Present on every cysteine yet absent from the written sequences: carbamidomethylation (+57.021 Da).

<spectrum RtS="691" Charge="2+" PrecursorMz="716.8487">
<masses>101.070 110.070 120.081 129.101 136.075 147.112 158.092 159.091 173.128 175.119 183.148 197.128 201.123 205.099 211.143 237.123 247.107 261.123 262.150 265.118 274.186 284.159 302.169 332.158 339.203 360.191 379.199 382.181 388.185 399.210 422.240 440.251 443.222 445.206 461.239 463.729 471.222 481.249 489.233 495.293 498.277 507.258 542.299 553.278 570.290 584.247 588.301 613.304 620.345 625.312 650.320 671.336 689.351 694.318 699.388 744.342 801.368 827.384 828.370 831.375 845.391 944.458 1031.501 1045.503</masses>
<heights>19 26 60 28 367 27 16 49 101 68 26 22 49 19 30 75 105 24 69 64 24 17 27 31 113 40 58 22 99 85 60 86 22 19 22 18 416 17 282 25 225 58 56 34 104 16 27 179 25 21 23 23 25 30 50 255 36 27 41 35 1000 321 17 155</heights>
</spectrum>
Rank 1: [-17.0265]-QLYTVTMDVHSR
Confidence: almost certain, 99%
Formula: C62H97N17O20S | Calculated monoisotopic mass: 1431.6816 Da | Precursor mass error: +0.8 ppm | Backbone bonds with an ion: 9 of 11
Annotated peaks:
- Q immonium, 101.07
- H immonium, 110.07
- Y immonium, 136.08
- y1-NH3, 158.09
- internal TV-CO, 173.13
- y1, 175.12
- a2, 197.13
- internal TV, 201.12
- internal YT-CO, 237.12
- internal YT-H2O, 247.11
- y2, 262.15
- internal YT, 265.12
- internal TVT-H2O, 284.16
- internal TVT, 302.17
- a3, 360.19
- y3-NH3, 382.18
- b3, 388.19
- y3, 399.21
- a4, 461.24
- y8-H2O++, 463.73
- b4-H2O, 471.22
- y4-NH3, 481.25
- b4, 489.23
- y4, 498.28
- b5-H2O, 570.29
- b5, 588.30
- y5, 613.30
- b6-H2O, 671.34
- b6, 689.35
- y6, 744.34
- y7-H2O, 827.38
- y7-NH3, 828.37
- y7, 845.39
- y8, 944.46
- y9, 1045.50

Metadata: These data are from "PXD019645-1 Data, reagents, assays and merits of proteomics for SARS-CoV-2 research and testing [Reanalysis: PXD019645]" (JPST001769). Digestion was done with trypsin. Recorded on Orbitrap Fusion Lumos.